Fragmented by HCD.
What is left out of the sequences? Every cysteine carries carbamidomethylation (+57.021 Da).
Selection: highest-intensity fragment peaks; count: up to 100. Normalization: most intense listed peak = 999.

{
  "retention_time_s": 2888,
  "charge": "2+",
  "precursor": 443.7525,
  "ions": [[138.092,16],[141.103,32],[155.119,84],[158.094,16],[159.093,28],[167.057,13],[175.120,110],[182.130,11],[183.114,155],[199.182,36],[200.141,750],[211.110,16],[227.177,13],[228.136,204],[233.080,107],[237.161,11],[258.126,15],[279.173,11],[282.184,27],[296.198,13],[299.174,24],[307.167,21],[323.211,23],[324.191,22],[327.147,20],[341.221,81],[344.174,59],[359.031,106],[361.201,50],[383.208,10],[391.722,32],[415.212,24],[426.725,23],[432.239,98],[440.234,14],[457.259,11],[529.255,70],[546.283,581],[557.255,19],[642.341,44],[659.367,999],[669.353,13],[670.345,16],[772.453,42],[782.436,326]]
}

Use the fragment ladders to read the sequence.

The precursor appears at m/z 443.7525 with charge 2+; its neutral mass is 885.490 Da.

From a start of water plus a proton (19.018), the y ions read from the C-terminal end:
y1 175.120: +156.102 = R
y2 361.201: +186.081 = W
y3 432.239: +71.038 = A
y4 546.283: +114.044 = N
y5 659.367: +113.084 = L/I
y6 772.453: +113.086 = L/I
How far from the last y ion to MH+? 114.04 = N

b series | from N-terminus | start H+ (1.007):
b2 228.136: +227.129 = a mass that would fit A + R, or L/I + N, or Q + V
b3 341.221: +113.085 = L/I

The peptide in the match is NLLNAWR, at 885.482 Da by calculation. The masses do not tell L from I, so that choice is not read from the ladders.

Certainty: confident
Peak labels:
y1-NH3 158.094
Imm-W 159.093
y1 175.120
int LL-CO 199.182
a2 200.141
b2-NH3 211.110
int LL 227.177
b2 228.136
int AW 258.126
int LNA 299.174
b3-H2O 323.211
b3-NH3 324.191
b3 341.221
y2-NH3 344.174
y2 361.201
y3-NH3 415.212
y3 432.239
y4-NH3 529.255
y4 546.283
y5-NH3 642.341
y5 659.367
y6 772.453